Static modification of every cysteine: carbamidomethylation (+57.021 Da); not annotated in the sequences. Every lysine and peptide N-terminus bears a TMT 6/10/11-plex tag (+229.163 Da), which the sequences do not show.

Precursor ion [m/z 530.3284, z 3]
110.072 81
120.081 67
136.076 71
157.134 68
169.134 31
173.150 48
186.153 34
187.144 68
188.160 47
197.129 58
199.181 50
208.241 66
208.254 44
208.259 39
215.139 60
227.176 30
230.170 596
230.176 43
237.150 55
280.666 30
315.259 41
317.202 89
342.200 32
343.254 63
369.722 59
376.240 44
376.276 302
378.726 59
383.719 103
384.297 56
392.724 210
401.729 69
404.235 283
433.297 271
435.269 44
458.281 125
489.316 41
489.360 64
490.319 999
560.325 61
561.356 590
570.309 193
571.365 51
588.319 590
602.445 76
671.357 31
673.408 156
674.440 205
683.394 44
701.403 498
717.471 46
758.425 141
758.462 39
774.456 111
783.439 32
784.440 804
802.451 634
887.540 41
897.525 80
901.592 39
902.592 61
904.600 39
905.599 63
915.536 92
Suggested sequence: SSPSLTILAGGK
Est. probability: 99%
Close rivals: none
Elemental formula: C65[13C]8H127N15[15N]2O21; Calculated monoisotopic mass: 1587.9602 Da; Explained intensity: 76%; Protein's organism: Homo sapiens; Order taken from the database: P3-S4
Matched peaks:
376.276	y1
433.297	y2
490.319	y3
561.356	y4
674.440	y5
317.202	b1
404.235	b2
588.319	b4
701.403	b5
802.451	b6
915.536	b7
237.150	y3-NH3²⁺
570.309	b4-H2O
683.394	b5-H2O
784.440	b6-H2O
897.525	b7-H2O
376.240	a2
560.325	a4
673.408	a5
774.456	a6
887.540	a7
187.144	LT-CO internal
197.129	LT-H2O internal
199.181	IL-CO internal
215.139	LT internal
227.176	IL internal
230.170	cleaved tag

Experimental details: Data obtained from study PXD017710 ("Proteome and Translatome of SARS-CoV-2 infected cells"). Biological source: Homo sapiens. Recorded for this sample: run type: fraction series; material: cells; fraction: 7. Digestion of the proteins employed trypsin. Acquired on Q Exactive HF with HCD.